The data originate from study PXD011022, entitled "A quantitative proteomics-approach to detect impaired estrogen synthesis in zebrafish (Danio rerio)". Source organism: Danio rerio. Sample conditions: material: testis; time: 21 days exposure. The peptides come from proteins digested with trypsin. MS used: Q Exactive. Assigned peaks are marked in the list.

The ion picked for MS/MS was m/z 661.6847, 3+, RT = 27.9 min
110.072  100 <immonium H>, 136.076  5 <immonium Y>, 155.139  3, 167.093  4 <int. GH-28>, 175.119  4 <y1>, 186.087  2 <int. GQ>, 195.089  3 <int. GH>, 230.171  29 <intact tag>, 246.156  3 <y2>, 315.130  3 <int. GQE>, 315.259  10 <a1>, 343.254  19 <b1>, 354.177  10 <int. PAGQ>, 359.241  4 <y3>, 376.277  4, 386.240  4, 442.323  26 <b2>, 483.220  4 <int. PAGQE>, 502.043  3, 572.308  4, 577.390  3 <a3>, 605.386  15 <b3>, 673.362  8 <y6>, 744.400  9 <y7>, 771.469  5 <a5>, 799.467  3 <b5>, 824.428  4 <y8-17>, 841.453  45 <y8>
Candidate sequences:
  (tmt)-IVYGHLDDPAGQEIAR (99%)
Modifications: a TMT 6/10/11-plex tag on the N-terminus
Calculated monoisotopic mass: 1982.0424 Da
Error: -5.1 ppm
Intensity explained: 95%
Bonds covered: 10 of 15
From protein: Aconitate hydratase, mitochondrial (aco2, Q6PEI6)
Location: 71-86
Order not fixed by the main ion series: G4-H5, L6-D8, G11-E13